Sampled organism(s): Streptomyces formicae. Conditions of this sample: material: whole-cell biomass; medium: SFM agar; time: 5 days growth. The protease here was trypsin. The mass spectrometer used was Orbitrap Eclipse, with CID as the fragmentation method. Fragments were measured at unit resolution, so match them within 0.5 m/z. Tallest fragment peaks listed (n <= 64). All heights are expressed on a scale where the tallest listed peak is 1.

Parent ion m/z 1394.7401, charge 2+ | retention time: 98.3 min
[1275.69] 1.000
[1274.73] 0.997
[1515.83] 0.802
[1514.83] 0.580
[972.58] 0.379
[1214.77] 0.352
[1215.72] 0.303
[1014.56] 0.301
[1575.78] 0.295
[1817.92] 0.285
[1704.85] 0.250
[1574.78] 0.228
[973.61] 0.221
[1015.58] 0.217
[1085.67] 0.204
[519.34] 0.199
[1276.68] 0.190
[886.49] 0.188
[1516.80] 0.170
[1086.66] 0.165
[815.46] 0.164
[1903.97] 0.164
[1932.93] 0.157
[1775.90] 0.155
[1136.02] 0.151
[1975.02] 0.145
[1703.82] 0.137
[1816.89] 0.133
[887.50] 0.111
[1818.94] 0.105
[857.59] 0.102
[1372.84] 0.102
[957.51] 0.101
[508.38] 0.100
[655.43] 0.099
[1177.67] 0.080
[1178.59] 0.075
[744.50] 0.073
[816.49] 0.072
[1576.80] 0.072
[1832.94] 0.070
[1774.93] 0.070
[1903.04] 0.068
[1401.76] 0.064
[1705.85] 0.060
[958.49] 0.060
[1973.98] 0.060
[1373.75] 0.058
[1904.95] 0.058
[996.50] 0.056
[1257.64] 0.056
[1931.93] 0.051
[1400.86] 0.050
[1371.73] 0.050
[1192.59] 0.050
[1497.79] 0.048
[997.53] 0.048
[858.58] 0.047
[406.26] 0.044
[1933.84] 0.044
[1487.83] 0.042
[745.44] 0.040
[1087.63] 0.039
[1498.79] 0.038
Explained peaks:
508.38: y2+
815.46: y4+
886.49: y5+
957.51: y6+
1014.56: y7+
1177.67: y8+
1274.73: y9+
1574.78: y11+
1703.82: y12+
1816.89: y13+
1931.93: y14+
1136.02: y18++
1192.59: y19++
406.26: b1+
519.34: b2+
744.50: b5+
857.59: b6+
972.58: b7+
1085.67: b8+
1214.77: b9+
1400.86: b10+
1514.83: b11+
1774.93: b13+
1903.04: b15+
1973.98: b16+
996.50: y7-H2O+
1257.64: y9-NH3+
1371.73: y10-NH3+
1497.79: b11-NH3+
1372.84: a10+
655.43: y3+ or b4-H2O+
745.44: b5+ M+1
816.49: y4+ M+1
858.58: b6+ M+1
887.50: y5+ M+1
958.49: y6+ M+1
973.61: b7+ M+1
1015.58: y7+ M+1
1086.66: b8+ M+1
1178.59: y8+ M+1
1215.72: b9+ M+1
1275.69: y9+ M+1
1498.79: b11-NH3+ M+1
Proposed peptides: {"(+304.21)-TLPGALDIEWNPYGAAC(+57.02)FGK(+304.21)": "99%"}
Formula: C116[13C]14H196N26[15N]4O35S | Theoretical neutral mass: 2787.4551 Da | Error: +3.8 ppm | Intensity explained: 70% | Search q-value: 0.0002 | From protein: Lysozyme (KY5_5424c, A0A291QFQ6) | Organism: Streptomyces formicae